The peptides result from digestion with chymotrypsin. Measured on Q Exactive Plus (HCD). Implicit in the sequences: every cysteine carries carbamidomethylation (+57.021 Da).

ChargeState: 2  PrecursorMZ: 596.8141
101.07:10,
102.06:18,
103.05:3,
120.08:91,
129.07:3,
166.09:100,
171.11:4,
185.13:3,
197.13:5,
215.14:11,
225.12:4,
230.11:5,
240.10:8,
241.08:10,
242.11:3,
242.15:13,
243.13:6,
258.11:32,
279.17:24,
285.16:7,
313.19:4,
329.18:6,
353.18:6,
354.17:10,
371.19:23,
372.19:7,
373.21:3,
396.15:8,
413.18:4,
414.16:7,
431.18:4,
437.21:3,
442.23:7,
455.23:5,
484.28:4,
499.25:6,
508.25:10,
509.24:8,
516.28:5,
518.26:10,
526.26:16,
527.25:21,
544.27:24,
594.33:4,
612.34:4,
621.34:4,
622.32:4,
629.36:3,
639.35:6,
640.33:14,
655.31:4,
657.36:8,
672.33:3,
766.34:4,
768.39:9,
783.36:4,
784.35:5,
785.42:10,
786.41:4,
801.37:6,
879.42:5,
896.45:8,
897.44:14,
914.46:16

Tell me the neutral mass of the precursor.
Mass (neutral) 1191.614 Da, computed as (m/z − 1.00728) × 2.

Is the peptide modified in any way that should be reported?
No, nothing to report.

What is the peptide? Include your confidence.
1. IGNSTAIQELF, 99%

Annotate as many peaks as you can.
| m/z | ion |
|---|---|
| 101.07 | Imm-Q |
| 102.06 | Imm-E |
| 120.08 | Imm-F |
| 166.09 | y(1) |
| 171.11 | b(2) |
| 185.13 | AI internal |
| 215.14 | EL-28 internal |
| 225.12 | EL-18 internal |
| 230.11 | QE-28 internal |
| 240.10 | QE-18 internal |
| 242.15 | IQ internal |
| 243.13 | EL internal |
| 258.11 | QE internal |
| 279.17 | y(2) |
| 285.16 | b(3) |
| 313.19 | AIQ internal |
| 353.18 | IQE-18 internal |
| 371.19 | IQE internal |
| 372.19 | b(4) |
| 373.21 | STAI internal |
| 442.23 | AIQE internal |
| 455.23 | b(5)-18 |
| 484.28 | IQEL internal |
| 516.28 | a(6) |
| 518.26 | y(4)-18 |
| 526.26 | b(6)-18 |
| 527.25 | b(6)-17 |
| 544.27 | b(6) |
| 629.36 | a(7) |
| 639.35 | b(7)-18 |
| 640.33 | b(7)-17 |
| 657.36 | b(7) |
| 768.39 | b(8)-17 |
| 785.42 | b(8) |
| 896.45 | b(9)-18 |
| 897.44 | b(9)-17 |
| 914.46 | b(9) |

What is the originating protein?
Tubulin beta-3 chain (TUBB3, Q13509), residues 368 to 378; it is shared, with other genes numbering 6.

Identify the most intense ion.
m/z 166.09 is labelled y(1), which refers to the last residue (F), charge 1+.

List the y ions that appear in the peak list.
y1 and y2.

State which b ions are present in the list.
b2, b3, b4, b6, b7, b8 and b9.